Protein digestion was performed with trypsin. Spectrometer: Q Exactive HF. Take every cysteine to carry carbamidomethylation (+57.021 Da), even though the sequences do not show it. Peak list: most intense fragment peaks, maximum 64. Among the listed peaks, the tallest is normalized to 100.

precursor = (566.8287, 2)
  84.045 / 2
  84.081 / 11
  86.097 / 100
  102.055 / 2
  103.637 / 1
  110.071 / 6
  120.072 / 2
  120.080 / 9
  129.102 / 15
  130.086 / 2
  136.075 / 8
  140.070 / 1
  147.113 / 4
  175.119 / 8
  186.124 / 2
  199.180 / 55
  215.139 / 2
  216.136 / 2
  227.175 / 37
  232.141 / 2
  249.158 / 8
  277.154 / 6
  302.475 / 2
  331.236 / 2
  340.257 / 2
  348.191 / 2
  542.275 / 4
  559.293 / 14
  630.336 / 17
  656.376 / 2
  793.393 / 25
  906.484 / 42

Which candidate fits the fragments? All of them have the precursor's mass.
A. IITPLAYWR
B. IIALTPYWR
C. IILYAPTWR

Answer: C

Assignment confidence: 99%
Peak assignments:
86.097	immonium L/I
136.075	immonium Y
175.119	y(1)
199.180	a(2)
227.175	b(2)
249.158	internal LY-CO
277.154	internal LY
340.257	b(3)
348.191	internal LYA
542.275	y(4)-NH3
559.293	y(4)
630.336	y(5)
793.393	y(6)
906.484	y(7)